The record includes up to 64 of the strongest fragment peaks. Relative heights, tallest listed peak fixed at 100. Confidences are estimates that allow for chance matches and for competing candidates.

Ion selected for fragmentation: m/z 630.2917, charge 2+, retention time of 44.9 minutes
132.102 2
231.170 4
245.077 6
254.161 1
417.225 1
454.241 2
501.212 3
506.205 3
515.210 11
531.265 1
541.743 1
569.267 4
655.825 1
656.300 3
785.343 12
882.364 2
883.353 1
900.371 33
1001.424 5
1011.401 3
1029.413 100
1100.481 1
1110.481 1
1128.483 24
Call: RPAEDSEDEVL, probability 99%
Calculated monoisotopic mass: 1258.5677 Da
Matched intensity: 95%
Cleavages seen: 8 of 10
Order taken from the database: R1-P2, A3-E4
Assigned peaks:
132.102: y1
231.170: y2
245.077: int ED
254.161: b2
454.241: b4
506.205: b9-H2O 2+
515.210: b9 2+
569.267: b5
656.300: b6
785.343: b7
882.364: b8-H2O
900.371: b8
1001.424: a9
1011.401: b9-H2O
1029.413: b9
1100.481: a10
1128.483: b10

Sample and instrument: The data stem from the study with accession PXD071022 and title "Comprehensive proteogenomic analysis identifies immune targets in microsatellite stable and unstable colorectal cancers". Sample origin: Homo sapiens. No protease step here; the peptides were measured undigested. MS instrument: Orbitrap Ascend.